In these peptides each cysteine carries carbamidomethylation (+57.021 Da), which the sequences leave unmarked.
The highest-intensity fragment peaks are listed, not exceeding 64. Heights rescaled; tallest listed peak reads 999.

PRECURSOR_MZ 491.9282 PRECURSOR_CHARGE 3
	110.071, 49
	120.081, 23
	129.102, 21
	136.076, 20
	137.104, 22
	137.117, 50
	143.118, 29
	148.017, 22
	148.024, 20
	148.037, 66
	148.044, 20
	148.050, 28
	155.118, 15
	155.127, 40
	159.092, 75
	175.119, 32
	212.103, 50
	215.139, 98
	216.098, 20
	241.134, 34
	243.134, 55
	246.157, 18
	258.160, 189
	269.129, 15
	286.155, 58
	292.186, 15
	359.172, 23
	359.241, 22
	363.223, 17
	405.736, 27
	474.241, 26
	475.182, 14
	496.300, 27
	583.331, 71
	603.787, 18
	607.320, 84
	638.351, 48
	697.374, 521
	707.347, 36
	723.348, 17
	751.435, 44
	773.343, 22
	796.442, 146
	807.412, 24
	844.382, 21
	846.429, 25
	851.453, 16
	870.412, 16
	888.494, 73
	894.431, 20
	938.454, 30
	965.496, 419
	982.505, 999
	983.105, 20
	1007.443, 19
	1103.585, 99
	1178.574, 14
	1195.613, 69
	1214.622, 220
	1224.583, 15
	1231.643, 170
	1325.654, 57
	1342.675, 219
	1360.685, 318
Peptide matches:
1) IEQSQHLFQAHK(+8.01) - 99%
Elemental formula: C59[13C]6H100N18[15N]2O19
Source protein: Arfaptin-1 (ARFIP1, P53367)
Species: Homo sapiens
Neutral mass: 1472.763 Da
Order taken from the database: S4-Q5, F8-Q9
Peak annotations: 110.071 imm H | 120.081 imm F | 137.117 y1-18 | 155.127 y1 | 215.139 a2 | 243.134 b2 | 292.186 y2 | 363.223 y3 | 607.320 y10-18^2 | 638.351 y5 | 723.348 b6 | 751.435 y6 | 888.494 y7 | 1103.585 y9 | 1214.622 y10-17 | 1231.643 y10 | 1342.675 y11-18 | 1360.685 y11

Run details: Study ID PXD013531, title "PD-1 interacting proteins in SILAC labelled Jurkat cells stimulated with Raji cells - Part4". The sample originates from Homo sapiens. Sample details: strain: Jurkat T cells with heavy-labelled Raji B cells; material: PD-1-OST affinity-purified complexes from cell lysate; extract: Strep-Tactin affinity purification. Cleaved with trypsin. Note that the instrument was Orbitrap Fusion Lumos. These are deconvoluted peaks, so an ion of higher charge, the precursor included, can appear at its 1+ m/z.